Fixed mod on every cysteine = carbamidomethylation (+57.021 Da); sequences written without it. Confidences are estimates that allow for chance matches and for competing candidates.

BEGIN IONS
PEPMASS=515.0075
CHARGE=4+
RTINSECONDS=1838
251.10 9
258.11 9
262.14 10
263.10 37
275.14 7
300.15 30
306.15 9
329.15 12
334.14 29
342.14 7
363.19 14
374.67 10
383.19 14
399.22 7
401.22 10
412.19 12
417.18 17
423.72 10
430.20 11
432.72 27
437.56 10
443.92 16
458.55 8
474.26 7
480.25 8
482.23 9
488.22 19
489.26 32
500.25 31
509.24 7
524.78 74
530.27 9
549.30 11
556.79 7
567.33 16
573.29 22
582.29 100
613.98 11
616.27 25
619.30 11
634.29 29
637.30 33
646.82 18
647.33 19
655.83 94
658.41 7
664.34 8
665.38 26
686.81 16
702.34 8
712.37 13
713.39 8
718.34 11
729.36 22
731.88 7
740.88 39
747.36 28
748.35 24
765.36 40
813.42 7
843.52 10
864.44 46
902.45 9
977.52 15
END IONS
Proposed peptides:
1. AEQTFGLFDALVQHHTDK	0.99
Mods: none
Chemical formula: C92H137N25O29
Cleavages seen: 14 of 17
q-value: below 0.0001
Protein's organism: Myxococcus xanthus
Measured neutral mass: 2056.001 Da
Residues the ladder does not order: A1-Q3, D17-K18
Assignments:
ion	m/z
y10++	582.29
y11++	655.83
y9++	524.78
y7	864.44
y6	765.36
y13++	740.88
FD internal	263.10
y5	637.30
y8++	489.26
y4	500.25
DAL internal	300.15
b6	634.29
FDA internal	334.14
b7	747.36
y7++	432.72
b6-H2O	616.27
y6-NH3	748.35
b7-H2O	729.36
y10-H2O++	573.29
y11-H2O++ iso1	647.33
y11-H2O++	646.82
y8	977.52
y3	363.19
y6++	383.19
y12++	712.37
b3	329.15
b4-H2O	412.19
b4	430.20
y5-H2O	619.30
y6-NH3++	374.67
y2	262.14
y7-H2O++	423.72
y11+++	437.56
TFG internal	306.15
EQ internal	258.11
y4-H2O	482.23
y8-H2O++	480.25
DALV internal	399.22
y13-H2O++	731.88

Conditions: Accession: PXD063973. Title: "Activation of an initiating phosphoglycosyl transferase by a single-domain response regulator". Source species: Myxococcus xanthus DK 1622. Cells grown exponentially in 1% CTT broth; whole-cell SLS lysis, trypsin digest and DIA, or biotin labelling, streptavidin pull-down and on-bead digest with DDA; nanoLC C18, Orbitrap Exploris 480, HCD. Recorded for this sample: strain: DK1622 background; material: cells. For digestion, trypsin was used. Mass spectrometer: Orbitrap Exploris 480. Fragmentation method: HCD.